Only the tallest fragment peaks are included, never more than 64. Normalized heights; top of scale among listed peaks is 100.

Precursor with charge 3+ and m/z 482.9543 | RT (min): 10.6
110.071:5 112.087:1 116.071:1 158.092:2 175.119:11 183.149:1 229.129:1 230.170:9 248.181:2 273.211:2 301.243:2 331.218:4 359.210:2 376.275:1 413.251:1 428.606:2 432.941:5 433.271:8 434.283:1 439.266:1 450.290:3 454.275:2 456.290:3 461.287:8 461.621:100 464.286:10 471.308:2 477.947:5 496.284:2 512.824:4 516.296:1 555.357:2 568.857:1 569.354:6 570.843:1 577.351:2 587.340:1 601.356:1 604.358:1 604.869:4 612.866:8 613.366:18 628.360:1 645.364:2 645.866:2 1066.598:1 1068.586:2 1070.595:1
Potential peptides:
#1 [+229.1629]-EM[+15.9949]QK[+229.1629]PLAR, fairly confident
Mods: a TMT 6/10/11-plex tag on the N-terminus, oxidation on M2 and a TMT 6/10/11-plex tag on K4
Elemental formula: C57[13C]8H113N15[15N]2O17S
Mass error: -1.3 ppm
Matched intensity: 55%
Bonds covered: 5 of 7
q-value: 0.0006
Protein: BUD13 homolog (BUD13, Q5ZIJ0)
Precursor neutral mass: 1445.841 Da
Order not fixed by the main ion series: Q3-K4, P5-L6
Fragment matches: 175.119 is y1 | 456.290 is y4 | 471.308 is y6²⁺ | 359.210 is b1 | 496.284 is b4²⁺ | 601.356 is b6²⁺ | 158.092 is y1-NH3 | 229.129 is y2-NH3 | 439.266 is y4-NH3 | 1070.595 is b5-H2O | 628.360 is b7-NH3²⁺ | 331.218 is a1 | 461.621 is p-CH4SO³⁺ | 112.087 is immonium R-NH3 | 230.170 is intact tag

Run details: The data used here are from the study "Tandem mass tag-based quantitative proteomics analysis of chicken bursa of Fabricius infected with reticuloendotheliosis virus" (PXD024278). Taxon: Gallus gallus. Recorded for this sample: strain: specific-pathogen-free chicken; material: bursa of Fabricius; fraction: 5. Enzyme used for proteolysis: trypsin. Instrument: Q Exactive Plus, HCD.